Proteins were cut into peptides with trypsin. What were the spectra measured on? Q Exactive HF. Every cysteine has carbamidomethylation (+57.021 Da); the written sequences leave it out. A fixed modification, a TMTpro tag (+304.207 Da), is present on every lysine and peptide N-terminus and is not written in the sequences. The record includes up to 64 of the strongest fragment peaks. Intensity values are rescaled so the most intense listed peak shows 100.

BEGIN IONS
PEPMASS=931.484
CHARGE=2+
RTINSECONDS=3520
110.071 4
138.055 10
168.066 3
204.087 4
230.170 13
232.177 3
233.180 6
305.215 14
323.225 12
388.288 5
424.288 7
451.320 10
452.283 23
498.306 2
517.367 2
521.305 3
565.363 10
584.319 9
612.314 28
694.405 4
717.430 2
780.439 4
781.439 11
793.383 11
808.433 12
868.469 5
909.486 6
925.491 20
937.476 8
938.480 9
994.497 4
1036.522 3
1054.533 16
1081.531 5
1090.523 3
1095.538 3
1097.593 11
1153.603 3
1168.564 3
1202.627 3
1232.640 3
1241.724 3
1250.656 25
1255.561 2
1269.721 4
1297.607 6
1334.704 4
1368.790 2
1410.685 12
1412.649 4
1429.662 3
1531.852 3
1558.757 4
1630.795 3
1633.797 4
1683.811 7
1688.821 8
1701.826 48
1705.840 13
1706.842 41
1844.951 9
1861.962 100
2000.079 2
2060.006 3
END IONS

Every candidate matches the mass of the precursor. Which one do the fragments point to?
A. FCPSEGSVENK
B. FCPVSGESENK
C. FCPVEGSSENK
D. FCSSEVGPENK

C, that is, FCPVEGSSENK.

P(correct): 0.99
Fragment matches:
1861.96: parent+
612.31: b2+
1250.66: y9+
452.28: b1+
925.49: y6+
1054.53: y7+
305.22: whole tag
808.43: b4+
1410.69: y10+
781.44: y4+
451.32: y1+
565.36: y2+
584.32: a2+
938.48: b5+ iso1
937.48: b5+
424.29: a1+
1297.61: b9+
909.49: a5+
1081.53: b7+
868.47: y5+
780.44: a4+
694.41: y3+
994.50: b6+
1036.52: y7-H2O+
1232.64: y9-H2O+
1168.56: b8+
1153.60: y8+